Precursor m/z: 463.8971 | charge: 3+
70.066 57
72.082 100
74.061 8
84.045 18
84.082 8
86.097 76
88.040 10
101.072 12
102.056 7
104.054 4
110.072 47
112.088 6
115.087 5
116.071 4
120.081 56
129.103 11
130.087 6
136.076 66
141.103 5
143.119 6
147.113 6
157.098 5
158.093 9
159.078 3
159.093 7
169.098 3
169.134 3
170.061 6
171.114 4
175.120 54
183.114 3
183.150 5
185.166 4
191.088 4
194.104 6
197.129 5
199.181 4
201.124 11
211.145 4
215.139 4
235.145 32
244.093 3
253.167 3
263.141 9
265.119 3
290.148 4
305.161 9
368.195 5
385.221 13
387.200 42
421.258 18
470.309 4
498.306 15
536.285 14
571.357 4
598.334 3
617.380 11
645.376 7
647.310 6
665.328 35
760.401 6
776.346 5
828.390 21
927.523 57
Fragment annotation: 175.120 y1 +R; 290.148 y2 +D; 387.200 y3 +P; 194.104 y3²⁺; 385.221 b3 +LRD; 498.306 b4 +L; 645.376 b5 +F; 760.401 b6 +D; 158.093 y1-NH3; 253.167 b2-NH3; 368.195 b3-NH3; 470.309 a4; 617.380 a5; 70.066 imm P; 84.045 imm Q-NH3; 86.097 imm L/I; 88.040 imm D; 101.072 imm Q; 112.088 imm R-NH3; 120.081 imm F
Peptide candidates:
1. LRDLFDQDPDR, 0.99
Elemental formula: C59H92N18O21
Theoretical neutral mass: 1388.6684 Da
Precursor mass error: +0.7 ppm
Backbone bonds with an ion: 7 of 10
Source protein: Glucose-6-phosphate isomerase (pgi, A0ABY3Z9F7)
Protein positions: 29-39
Taxon: Streptomyces rimosus
Neutral mass: 1388.669 Da

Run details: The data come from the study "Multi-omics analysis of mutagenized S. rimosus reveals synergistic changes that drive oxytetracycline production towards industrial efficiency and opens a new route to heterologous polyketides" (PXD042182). Organism: Streptomyces rimosus subsp. rimosus. Experimental condition: material: cells. Digest: trypsin. MS/MS acquired on Q Exactive HF. Charge deconvolution was applied to those fragments whose charge was readable.